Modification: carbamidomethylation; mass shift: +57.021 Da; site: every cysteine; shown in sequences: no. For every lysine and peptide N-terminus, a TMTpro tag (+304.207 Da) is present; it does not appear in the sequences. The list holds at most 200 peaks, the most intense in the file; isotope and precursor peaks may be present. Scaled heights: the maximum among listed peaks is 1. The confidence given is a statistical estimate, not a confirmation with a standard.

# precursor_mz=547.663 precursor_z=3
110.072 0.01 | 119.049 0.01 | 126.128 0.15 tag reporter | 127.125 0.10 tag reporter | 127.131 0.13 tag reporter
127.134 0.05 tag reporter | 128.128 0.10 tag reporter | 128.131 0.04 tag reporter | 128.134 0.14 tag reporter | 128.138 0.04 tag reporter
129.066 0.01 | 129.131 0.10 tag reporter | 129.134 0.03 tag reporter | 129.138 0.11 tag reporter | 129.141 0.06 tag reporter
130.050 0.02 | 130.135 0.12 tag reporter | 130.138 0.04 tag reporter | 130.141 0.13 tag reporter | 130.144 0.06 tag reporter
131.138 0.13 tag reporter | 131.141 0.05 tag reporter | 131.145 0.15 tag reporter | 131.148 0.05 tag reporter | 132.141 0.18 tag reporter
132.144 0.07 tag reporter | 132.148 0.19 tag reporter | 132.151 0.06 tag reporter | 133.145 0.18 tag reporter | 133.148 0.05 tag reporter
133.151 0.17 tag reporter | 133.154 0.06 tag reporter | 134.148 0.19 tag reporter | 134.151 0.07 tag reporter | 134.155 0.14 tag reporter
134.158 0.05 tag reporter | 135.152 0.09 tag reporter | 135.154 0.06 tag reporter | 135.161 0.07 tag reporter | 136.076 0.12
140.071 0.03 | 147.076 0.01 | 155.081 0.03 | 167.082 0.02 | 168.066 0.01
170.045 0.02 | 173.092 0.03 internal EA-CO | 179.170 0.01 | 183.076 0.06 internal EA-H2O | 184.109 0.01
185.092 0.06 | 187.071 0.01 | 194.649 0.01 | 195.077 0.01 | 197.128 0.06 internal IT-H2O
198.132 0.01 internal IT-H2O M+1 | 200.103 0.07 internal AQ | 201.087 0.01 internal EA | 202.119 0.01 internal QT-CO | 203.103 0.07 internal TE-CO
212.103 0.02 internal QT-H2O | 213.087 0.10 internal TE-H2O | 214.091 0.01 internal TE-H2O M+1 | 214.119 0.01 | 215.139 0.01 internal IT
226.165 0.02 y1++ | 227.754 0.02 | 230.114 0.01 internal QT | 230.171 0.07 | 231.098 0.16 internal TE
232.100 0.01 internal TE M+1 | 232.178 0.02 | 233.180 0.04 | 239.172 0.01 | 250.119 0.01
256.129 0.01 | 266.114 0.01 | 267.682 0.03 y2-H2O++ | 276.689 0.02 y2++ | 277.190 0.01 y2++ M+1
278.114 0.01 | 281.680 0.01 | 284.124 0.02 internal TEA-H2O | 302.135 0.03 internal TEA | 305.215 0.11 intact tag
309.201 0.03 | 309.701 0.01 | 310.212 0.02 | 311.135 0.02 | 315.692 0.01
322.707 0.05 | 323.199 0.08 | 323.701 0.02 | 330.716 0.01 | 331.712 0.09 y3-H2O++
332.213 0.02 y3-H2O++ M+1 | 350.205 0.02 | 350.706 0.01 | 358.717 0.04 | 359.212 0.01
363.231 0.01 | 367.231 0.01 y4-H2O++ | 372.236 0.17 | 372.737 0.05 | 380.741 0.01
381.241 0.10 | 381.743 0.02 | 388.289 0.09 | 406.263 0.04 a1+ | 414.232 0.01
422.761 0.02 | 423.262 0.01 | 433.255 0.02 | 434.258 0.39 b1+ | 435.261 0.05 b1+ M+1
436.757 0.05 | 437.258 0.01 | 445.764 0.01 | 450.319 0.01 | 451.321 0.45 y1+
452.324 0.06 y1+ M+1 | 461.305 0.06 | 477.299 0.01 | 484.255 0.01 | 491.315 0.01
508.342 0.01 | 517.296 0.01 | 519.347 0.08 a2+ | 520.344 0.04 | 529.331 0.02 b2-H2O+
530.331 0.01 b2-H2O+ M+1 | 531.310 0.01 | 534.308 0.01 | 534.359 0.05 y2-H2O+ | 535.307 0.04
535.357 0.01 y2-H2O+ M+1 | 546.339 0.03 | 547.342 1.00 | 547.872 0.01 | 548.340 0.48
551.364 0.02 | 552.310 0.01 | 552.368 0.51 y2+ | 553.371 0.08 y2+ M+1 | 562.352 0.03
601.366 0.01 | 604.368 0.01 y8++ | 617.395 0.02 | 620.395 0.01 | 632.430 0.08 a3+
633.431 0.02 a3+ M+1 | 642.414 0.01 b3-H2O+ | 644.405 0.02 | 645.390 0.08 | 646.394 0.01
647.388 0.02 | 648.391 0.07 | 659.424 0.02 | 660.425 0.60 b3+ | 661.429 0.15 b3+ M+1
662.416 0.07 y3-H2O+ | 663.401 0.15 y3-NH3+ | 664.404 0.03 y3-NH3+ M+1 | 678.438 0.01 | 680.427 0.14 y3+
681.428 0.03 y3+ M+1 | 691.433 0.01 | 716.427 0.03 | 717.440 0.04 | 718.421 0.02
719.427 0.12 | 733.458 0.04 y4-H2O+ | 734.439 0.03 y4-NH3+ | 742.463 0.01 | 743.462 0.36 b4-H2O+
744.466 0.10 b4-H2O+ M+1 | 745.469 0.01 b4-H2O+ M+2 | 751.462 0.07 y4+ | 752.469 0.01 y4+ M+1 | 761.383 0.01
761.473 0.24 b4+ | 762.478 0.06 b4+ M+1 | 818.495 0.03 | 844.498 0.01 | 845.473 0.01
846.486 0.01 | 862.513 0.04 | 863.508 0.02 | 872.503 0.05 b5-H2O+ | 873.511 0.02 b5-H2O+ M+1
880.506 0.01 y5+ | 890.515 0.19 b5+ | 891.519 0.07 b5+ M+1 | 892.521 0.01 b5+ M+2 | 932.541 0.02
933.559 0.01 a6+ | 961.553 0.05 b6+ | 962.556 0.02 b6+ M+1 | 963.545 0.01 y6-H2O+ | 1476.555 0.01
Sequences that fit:
1. ELITEAQTK, confident
Monoisotopic mass: 1639.9642 Da
Share of listed intensity explained: 69%
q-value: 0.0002
Protein: Nucleolar MIF4G domain-containing protein 1 (NOM1, Q5C9Z4)
Species: Homo sapiens

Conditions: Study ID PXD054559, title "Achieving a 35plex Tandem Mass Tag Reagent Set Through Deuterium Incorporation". Derived from Homo sapiens. Recorded for this sample: material: cells. Protease: trypsin. The spectra were recorded with HCD fragmentation.